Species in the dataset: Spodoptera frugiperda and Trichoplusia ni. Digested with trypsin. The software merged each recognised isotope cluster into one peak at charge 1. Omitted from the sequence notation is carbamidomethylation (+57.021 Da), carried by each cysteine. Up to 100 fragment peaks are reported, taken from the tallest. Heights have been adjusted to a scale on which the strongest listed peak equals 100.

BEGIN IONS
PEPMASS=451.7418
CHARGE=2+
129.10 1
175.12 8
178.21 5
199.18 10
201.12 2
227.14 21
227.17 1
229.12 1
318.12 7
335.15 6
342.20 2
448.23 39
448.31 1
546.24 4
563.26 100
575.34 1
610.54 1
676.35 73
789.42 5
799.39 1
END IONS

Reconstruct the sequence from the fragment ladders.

The precursor sits at m/z 451.7418 with charge 2+, so the neutral mass is 901.469 Da.

Beginning at water plus a proton (19.018), read the y ions from the C-terminus:
y1 175.12: +156.10 = R
y2 335.15: +160.03 = C(+57.02)
y3 448.23: +113.08 = L/I
y4 563.26: +115.03 = D
y5 676.35: +113.09 = L/I
y6 789.42: +113.07 = L/I
Delta (MH+ - last y): 113.06 = A with the terminal +42.01

Record: peptide (ac)-ALLDLCR, matched; mass 901.469 Da, calculated. Note that the steps do not separate L from I.

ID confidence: very high
Assigned peaks:
175.12 → y1+
201.12 → int(LD-CO)
227.14 → b2+
229.12 → int(LD)
318.12 → y2-NH3+
335.15 → y2+
342.20 → int(LLD)
448.23 → y3+
546.24 → y4-NH3+
563.26 → y4+
676.35 → y5+
789.42 → y6+